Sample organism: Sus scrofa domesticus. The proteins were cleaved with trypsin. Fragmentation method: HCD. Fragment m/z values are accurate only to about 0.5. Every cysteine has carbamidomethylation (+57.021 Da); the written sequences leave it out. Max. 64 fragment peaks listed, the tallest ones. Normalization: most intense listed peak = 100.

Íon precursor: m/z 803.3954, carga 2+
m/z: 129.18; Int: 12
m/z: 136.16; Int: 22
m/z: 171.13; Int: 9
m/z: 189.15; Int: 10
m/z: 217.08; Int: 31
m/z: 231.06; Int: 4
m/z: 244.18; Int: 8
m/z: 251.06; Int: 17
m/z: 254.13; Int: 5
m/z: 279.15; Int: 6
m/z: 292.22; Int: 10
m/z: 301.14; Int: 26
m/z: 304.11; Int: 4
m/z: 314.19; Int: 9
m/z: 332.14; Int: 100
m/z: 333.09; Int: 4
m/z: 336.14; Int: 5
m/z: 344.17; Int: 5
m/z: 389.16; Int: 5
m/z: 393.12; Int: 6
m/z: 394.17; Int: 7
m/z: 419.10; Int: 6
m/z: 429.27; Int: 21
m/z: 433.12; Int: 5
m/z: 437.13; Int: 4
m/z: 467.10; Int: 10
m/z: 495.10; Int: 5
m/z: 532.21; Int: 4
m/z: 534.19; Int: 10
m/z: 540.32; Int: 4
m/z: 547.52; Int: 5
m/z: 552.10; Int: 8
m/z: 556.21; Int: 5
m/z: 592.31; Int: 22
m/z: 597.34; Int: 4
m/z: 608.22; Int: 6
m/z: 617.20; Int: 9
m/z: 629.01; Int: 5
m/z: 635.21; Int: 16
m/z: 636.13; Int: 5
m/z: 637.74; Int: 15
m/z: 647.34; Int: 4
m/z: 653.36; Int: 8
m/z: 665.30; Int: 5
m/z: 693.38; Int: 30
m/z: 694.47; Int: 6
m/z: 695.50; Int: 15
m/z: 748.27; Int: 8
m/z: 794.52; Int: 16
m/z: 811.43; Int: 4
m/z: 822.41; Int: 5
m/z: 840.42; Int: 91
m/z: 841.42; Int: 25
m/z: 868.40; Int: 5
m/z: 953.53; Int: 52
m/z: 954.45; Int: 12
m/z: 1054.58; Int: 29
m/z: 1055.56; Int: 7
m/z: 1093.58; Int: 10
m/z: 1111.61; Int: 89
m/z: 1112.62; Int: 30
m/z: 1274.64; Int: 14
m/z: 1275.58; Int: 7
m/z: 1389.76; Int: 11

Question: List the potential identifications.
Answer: TDDYGTIFTYKGPK, probability 99%

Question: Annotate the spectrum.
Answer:
244.18: y2 +PK
301.14: y3 +G
429.27: y4 +K
592.31: y5 +Y
693.38: y6 +T
840.42: y7 +F
953.53: y8 +I
1054.58: y9 +T
1111.61: y10 +G
556.21: y10++
1274.64: y11 +Y
637.74: y11++
1389.76: y12 +D
695.50: y12++
217.08: b2 +TD
332.14: b3 +D
495.10: b4 +Y
552.10: b5 +G
129.18: y1-H2O
822.41: y7-H2O
1093.58: y10-H2O
314.19: b3-H2O
534.19: b5-H2O
635.21: b6-H2O
748.27: b7-H2O
189.15: a2
304.11: a3
467.10: a4
653.36: b6 or b11++
794.52: parent-H2O++
136.16: immonium Y
636.13: b6-H2O isotope
694.47: y6 isotope
841.42: y7 isotope
954.45: y8 isotope
1055.56: y9 isotope
1112.62: y10 isotope
1275.58: y11 isotope